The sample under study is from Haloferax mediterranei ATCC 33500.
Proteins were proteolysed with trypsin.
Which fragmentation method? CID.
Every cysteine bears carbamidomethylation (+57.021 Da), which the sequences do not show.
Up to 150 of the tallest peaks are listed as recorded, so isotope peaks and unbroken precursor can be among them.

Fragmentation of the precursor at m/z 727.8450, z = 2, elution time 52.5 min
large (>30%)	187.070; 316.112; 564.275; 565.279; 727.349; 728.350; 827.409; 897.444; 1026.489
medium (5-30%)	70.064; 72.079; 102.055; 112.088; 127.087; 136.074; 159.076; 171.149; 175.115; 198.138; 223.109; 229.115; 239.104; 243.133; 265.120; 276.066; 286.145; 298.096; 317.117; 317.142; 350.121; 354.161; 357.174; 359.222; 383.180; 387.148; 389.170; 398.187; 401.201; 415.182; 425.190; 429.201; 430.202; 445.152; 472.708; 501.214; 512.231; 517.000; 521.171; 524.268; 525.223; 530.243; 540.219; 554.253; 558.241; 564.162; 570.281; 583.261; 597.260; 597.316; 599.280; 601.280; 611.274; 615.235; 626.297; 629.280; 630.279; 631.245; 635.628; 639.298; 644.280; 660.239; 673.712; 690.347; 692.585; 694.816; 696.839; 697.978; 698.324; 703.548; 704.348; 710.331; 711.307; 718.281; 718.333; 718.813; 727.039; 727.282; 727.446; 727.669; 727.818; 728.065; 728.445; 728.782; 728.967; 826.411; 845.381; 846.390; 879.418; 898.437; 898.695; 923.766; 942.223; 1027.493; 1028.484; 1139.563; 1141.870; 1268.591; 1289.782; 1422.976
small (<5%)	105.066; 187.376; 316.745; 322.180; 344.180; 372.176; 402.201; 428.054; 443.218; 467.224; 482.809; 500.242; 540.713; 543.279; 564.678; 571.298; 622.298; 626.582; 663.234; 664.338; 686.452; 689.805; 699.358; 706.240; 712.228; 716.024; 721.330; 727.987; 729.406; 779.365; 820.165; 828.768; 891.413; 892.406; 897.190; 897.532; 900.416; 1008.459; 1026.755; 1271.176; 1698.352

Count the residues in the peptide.
12 residues long.

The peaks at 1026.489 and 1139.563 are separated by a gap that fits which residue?
A residue mass of 113.084, that of leucine or isoleucine (L/I), matches the observed gap of 113.074.

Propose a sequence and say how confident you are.
GEEIEAVYPYER
Match confidence: almost certain, 99%

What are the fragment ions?
P immonium = 70.06, V immonium = 72.08, E immonium = 102.06, R-NH3 immonium = 112.09, Y immonium = 136.07, a2 = 159.08, y1 = 175.12, b2 = 187.07, int. EI = 243.13, y2-H2O = 286.15, b3 = 316.11, b3 isotope = 317.12, int. EEI = 372.18, a4 = 401.20, a4 isotope = 402.20, b4 = 429.20, b4 isotope = 430.20, y3 = 467.22, a5 = 530.24, b5-H2O = 540.22, b5 = 558.24, y4 = 564.28, y4 isotope = 565.28, y9²⁺ = 570.28, a6 = 601.28, b6-H2O = 611.27, y10-NH3²⁺ = 626.30, b6 = 629.28, b6 isotope = 630.28, b7-H2O = 710.33, y6 = 826.41, y7-H2O = 879.42, b8 = 891.41, y7 = 897.44, y8-H2O = 1008.46, y8 = 1026.49, y8 isotope = 1027.49, y9 = 1139.56, y10 = 1268.59

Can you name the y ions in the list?
y1, y3, y4, y6, y7, y8, y9 and y10.

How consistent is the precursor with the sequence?
The computed m/z is 727.8435; the error is therefore +2.0 ppm.